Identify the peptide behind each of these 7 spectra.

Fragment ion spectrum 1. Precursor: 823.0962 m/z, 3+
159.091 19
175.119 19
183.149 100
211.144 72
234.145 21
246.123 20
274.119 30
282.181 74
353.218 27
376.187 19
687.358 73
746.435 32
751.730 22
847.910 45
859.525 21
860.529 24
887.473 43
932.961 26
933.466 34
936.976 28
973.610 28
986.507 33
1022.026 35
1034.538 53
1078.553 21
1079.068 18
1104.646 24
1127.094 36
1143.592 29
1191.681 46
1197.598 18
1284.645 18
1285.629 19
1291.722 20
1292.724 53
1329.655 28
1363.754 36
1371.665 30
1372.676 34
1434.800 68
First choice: [Acetyl]-ATPLAVNSAASLWGPYKDIWHK, high, 90%
Calculated monoisotopic mass: 2466.2696 Da | Precursor error: -1.1 ppm | Backbone bonds with an ion: 5 of 21 | Observed mass: 2466.267 Da | Order not shown by the fragments: A1-T2, P3-L4, N7-W13, G14-K22
Peak annotations:
159.091 19 immonium W
175.119 19 unassigned
183.149 100 unassigned
211.144 72 unassigned
234.145 21 unassigned
246.123 20 unassigned
274.119 30 unassigned
282.181 74 unassigned
353.218 27 unassigned
376.187 19 unassigned
687.358 73 unassigned
746.435 32 unassigned
751.730 22 y20^3+
847.910 45 unassigned
859.525 21 unassigned
860.529 24 unassigned
887.473 43 unassigned
932.961 26 unassigned
933.466 34 unassigned
936.976 28 y16^2+
973.610 28 unassigned
986.507 33 y17^2+
1022.026 35 y18^2+
1034.538 53 unassigned
1078.553 21 unassigned
1079.068 18 unassigned
1104.646 24 unassigned
1127.094 36 y20^2+
1143.592 29 y9
1191.681 46 unassigned
1197.598 18 unassigned
1284.645 18 unassigned
1285.629 19 unassigned
1291.722 20 unassigned
1292.724 53 unassigned
1329.655 28 unassigned
1363.754 36 unassigned
1371.665 30 unassigned
1372.676 34 unassigned
1434.800 68 unassigned

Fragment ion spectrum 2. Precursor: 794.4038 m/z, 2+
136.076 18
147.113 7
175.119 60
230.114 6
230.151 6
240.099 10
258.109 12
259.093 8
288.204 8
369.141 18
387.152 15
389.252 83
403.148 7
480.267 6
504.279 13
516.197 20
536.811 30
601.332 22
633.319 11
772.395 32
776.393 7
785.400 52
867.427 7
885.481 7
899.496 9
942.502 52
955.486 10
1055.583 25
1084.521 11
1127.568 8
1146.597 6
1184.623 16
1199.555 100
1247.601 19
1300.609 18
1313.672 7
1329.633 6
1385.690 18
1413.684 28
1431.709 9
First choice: [Acetyl]-AGSEELGLREDTLR, very high, 99%
Calculated monoisotopic mass: 1586.7900 Da | Precursor error: +1.9 ppm | Backbone bonds with an ion: 9 of 13 | Observed mass: 1586.793 Da | Order not shown by the fragments: A1-S3, G7-R9
Peak annotations:
136.076 18 unassigned
147.113 7 unassigned
175.119 60 y1
230.114 6 a3
230.151 6 unassigned
240.099 10 b3-H2O
258.109 12 b3
259.093 8 int EE
288.204 8 y2
369.141 18 b4-H2O
387.152 15 b4
389.252 83 y3
403.148 7 int GSEE
480.267 6 y8^2+
504.279 13 y4
516.197 20 b5
536.811 30 y9^2+
601.332 22 y10^2+
633.319 11 y5
772.395 32 y6-NH3
776.393 7 unassigned
785.400 52 precursor-H2O^2+
867.427 7 unassigned
885.481 7 y7-NH3
899.496 9 unassigned
942.502 52 y8-NH3
955.486 10 b9
1055.583 25 y9-NH3
1084.521 11 b10
1127.568 8 unassigned
1146.597 6 unassigned
1184.623 16 y10-NH3
1199.555 100 b11
1247.601 19 unassigned
1300.609 18 b12
1313.672 7 y11-NH3
1329.633 6 unassigned
1385.690 18 a13
1413.684 28 b13
1431.709 9 unassigned

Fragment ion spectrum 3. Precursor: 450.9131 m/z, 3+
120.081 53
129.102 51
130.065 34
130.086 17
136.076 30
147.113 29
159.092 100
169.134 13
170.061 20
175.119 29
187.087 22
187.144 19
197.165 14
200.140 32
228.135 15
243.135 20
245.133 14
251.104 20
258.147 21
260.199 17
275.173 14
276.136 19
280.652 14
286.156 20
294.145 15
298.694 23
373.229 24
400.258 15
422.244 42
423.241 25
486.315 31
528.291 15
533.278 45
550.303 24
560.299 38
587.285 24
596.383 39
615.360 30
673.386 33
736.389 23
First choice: KLMLEWQFQK, very high, 99%
Calculated monoisotopic mass: 1349.7166 Da | Precursor error: +0.7 ppm | Backbone bonds with an ion: 7 of 9 | Observed mass: 1349.717 Da | Order not shown by the fragments: K1-M3
Peak annotations:
120.081 53 immonium F
129.102 51 y1-H2O
130.065 34 unassigned
130.086 17 y1-NH3
136.076 30 unassigned
147.113 29 y1
159.092 100 immonium W
169.134 13 unassigned
170.061 20 unassigned
175.119 29 unassigned
187.087 22 unassigned
187.144 19 unassigned
197.165 14 unassigned
200.140 32 unassigned
228.135 15 unassigned
243.135 20 int LE
245.133 14 int LM
251.104 20 unassigned
258.147 21 y2-NH3
260.199 17 unassigned
275.173 14 y2
276.136 19 int QF
280.652 14 unassigned
286.156 20 unassigned
294.145 15 unassigned
298.694 23 unassigned
373.229 24 b3
400.258 15 unassigned
422.244 42 y3
423.241 25 unassigned
486.315 31 b4
528.291 15 unassigned
533.278 45 y4-NH3
550.303 24 y4
560.299 38 unassigned
587.285 24 unassigned
596.383 39 unassigned
615.360 30 b5
673.386 33 unassigned
736.389 23 y5

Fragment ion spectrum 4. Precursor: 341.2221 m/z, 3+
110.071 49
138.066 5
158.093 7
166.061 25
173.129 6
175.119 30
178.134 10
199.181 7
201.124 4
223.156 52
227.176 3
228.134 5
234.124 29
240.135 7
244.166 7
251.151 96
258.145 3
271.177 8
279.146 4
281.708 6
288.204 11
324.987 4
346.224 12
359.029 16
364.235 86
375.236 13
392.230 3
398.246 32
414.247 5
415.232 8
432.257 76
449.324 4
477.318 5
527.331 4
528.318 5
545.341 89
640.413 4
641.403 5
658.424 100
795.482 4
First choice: ILHILGSIR, very high, 99%
Calculated monoisotopic mass: 1020.6444 Da | Precursor error: +0.1 ppm | Backbone bonds with an ion: 7 of 8 | Observed mass: 1020.644 Da | Order not shown by the fragments: none
Peak annotations:
110.071 49 immonium H
138.066 5 unassigned
158.093 7 y1-NH3
166.061 25 unassigned
173.129 6 int SI-CO
175.119 30 y1
178.134 10 unassigned
199.181 7 a2
201.124 4 int SI
223.156 52 int LH-CO
227.176 3 b2
228.134 5 unassigned
234.124 29 unassigned
240.135 7 int LGS-H2O
244.166 7 unassigned
251.151 96 int LH
258.145 3 int LGS
271.177 8 y2-NH3
279.146 4 unassigned
281.708 6 unassigned
288.204 11 y2
324.987 4 unassigned
346.224 12 b3-H2O
359.029 16 unassigned
364.235 86 b3
375.236 13 y3
392.230 3 unassigned
398.246 32 y7^2+
414.247 5 y4-H2O
415.232 8 y4-NH3
432.257 76 y4
449.324 4 a4
477.318 5 b4
527.331 4 y5-H2O
528.318 5 y5-NH3
545.341 89 y5
640.413 4 y6-H2O
641.403 5 y6-NH3
658.424 100 y6
795.482 4 y7

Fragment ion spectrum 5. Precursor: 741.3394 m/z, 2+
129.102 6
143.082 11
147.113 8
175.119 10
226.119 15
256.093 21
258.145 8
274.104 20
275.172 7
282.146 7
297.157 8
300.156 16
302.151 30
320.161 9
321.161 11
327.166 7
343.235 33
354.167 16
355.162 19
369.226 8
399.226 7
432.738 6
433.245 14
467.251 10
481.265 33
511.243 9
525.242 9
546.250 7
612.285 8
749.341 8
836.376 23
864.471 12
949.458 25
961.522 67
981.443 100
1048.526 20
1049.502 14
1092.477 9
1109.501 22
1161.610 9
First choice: DGTVQPGSSYWER, high, 90%
Calculated monoisotopic mass: 1480.6583 Da | Precursor error: +4.0 ppm | Backbone bonds with an ion: 4 of 12 | Observed mass: 1480.664 Da | Order not shown by the fragments: D1-T3, P6-E12
Peak annotations:
129.102 6 unassigned
143.082 11 unassigned
147.113 8 unassigned
175.119 10 y1
226.119 15 unassigned
256.093 21 b3-H2O
258.145 8 int GTV
274.104 20 b3
275.172 7 unassigned
282.146 7 unassigned
297.157 8 unassigned
300.156 16 unassigned
302.151 30 unassigned
320.161 9 unassigned
321.161 11 unassigned
327.166 7 unassigned
343.235 33 unassigned
354.167 16 unassigned
355.162 19 b4-H2O
369.226 8 unassigned
399.226 7 unassigned
432.738 6 unassigned
433.245 14 unassigned
467.251 10 unassigned
481.265 33 unassigned
511.243 9 unassigned
525.242 9 unassigned
546.250 7 y9-H2O^2+
612.285 8 unassigned
749.341 8 unassigned
836.376 23 unassigned
864.471 12 unassigned
949.458 25 unassigned
961.522 67 unassigned
981.443 100 y8
1048.526 20 unassigned
1049.502 14 unassigned
1092.477 9 y9-NH3
1109.501 22 y9
1161.610 9 unassigned

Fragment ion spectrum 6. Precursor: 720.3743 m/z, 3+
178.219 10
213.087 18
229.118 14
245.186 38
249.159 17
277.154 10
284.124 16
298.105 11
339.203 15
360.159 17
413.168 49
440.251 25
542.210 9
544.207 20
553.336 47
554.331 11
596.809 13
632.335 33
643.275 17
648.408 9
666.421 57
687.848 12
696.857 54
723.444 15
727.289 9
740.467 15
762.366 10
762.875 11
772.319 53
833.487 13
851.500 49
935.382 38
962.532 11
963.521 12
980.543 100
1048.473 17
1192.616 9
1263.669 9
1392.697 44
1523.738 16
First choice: TPIQILGQEPDAEMVEYLI, high, 90%
Calculated monoisotopic mass: 2158.0868 Da | Precursor error: +6.6 ppm | Backbone bonds with an ion: 11 of 18 | Observed mass: 2158.101 Da | Order not shown by the fragments: T1-Q4, P10-D11, V15-Y17
Peak annotations:
178.219 10 unassigned
213.087 18 int PD
229.118 14 int VE
245.186 38 y2
249.159 17 int YL-CO
277.154 10 int YL
284.124 16 int PDA
298.105 11 unassigned
339.203 15 int PIQ
360.159 17 int EMV
413.168 49 int EPDA
440.251 25 b4
542.210 9 unassigned
544.207 20 int PDAEM
553.336 47 b5
554.331 11 unassigned
596.809 13 unassigned
632.335 33 unassigned
643.275 17 int PDAEMV
648.408 9 b6-H2O
666.421 57 b6
687.848 12 unassigned
696.857 54 unassigned
723.444 15 b7
727.289 9 unassigned
740.467 15 unassigned
762.366 10 unassigned
762.875 11 unassigned
772.319 53 unassigned
833.487 13 b8-H2O
851.500 49 b8
935.382 38 unassigned
962.532 11 b9-H2O
963.521 12 b9-NH3
980.543 100 b9
1048.473 17 unassigned
1192.616 9 b11
1263.669 9 b12
1392.697 44 b13
1523.738 16 b14

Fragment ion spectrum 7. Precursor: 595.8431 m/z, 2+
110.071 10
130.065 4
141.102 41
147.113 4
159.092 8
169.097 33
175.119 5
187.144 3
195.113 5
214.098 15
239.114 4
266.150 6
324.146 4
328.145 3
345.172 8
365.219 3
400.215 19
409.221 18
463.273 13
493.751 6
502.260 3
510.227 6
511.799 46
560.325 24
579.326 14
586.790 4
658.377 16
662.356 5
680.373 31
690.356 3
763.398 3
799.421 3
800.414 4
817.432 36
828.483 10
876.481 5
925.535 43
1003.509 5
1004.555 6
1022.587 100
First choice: APPPGLPAETIK, very high, 99%
Calculated monoisotopic mass: 1189.6707 Da | Precursor error: +0.8 ppm | Backbone bonds with an ion: 6 of 11 | Observed mass: 1189.672 Da | Order not shown by the fragments: G5-L6, P7-I11
Peak annotations:
110.071 10 unassigned
130.065 4 unassigned
141.102 41 a2
147.113 4 y1
159.092 8 unassigned
169.097 33 b2
175.119 5 unassigned
187.144 3 unassigned
195.113 5 int PP
214.098 15 unassigned
239.114 4 unassigned
266.150 6 b3
324.146 4 unassigned
328.145 3 unassigned
345.172 8 unassigned
365.219 3 int PPGL
400.215 19 unassigned
409.221 18 unassigned
463.273 13 y9^2+
493.751 6 unassigned
502.260 3 unassigned
510.227 6 unassigned
511.799 46 y10^2+
560.325 24 y11^2+
579.326 14 unassigned
586.790 4 unassigned
658.377 16 y6
662.356 5 unassigned
680.373 31 unassigned
690.356 3 unassigned
763.398 3 unassigned
799.421 3 unassigned
800.414 4 unassigned
817.432 36 unassigned
828.483 10 y8
876.481 5 unassigned
925.535 43 y9
1003.509 5 unassigned
1004.555 6 unassigned
1022.587 100 y10

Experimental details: Source species: Homo sapiens. Experimental condition: strain: HEK-293T; material: cells; genotype: Flag-CDK4 overexpression; treatment: anti-Flag immunoprecipitation; time: 48 h after transfection; extract: Flag M2-agarose pull-down, SDS-PAGE. Proteolytic enzyme: trypsin. Spectra were recorded on Orbitrap Fusion Lumos using HCD fragmentation.